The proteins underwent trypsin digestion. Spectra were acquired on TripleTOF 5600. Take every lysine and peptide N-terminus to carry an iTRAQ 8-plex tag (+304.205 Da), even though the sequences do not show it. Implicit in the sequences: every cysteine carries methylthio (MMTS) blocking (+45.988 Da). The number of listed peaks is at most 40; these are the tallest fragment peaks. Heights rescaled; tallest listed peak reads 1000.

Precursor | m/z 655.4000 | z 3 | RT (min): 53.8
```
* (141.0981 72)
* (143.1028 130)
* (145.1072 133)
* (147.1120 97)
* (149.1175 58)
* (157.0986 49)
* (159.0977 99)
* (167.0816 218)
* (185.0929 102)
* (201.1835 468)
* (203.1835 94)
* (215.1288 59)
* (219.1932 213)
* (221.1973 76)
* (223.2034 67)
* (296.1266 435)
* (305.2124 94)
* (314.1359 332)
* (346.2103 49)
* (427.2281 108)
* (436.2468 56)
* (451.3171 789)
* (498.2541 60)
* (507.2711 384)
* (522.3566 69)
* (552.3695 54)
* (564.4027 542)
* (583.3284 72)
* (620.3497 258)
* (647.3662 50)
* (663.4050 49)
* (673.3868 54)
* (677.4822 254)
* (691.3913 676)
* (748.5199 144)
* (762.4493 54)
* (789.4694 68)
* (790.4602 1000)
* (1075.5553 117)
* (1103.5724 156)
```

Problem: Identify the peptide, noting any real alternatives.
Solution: SDLAVPSELALLK - near certain, 99%

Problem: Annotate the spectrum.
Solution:
ion	m/z
y1	451.32
y2	564.40
y3	677.48
y4	748.52
b2	507.27
b3	620.35
b4	691.39
b5	790.46
b8	1103.57
b4-H2O	673.39
PS-CO internal	157.10
PS-H2O internal	167.08
PS internal	185.09
PSE internal	314.14
PSELA internal	498.25
whole tag	305.21

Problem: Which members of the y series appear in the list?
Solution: y1, y2, y3 and y4.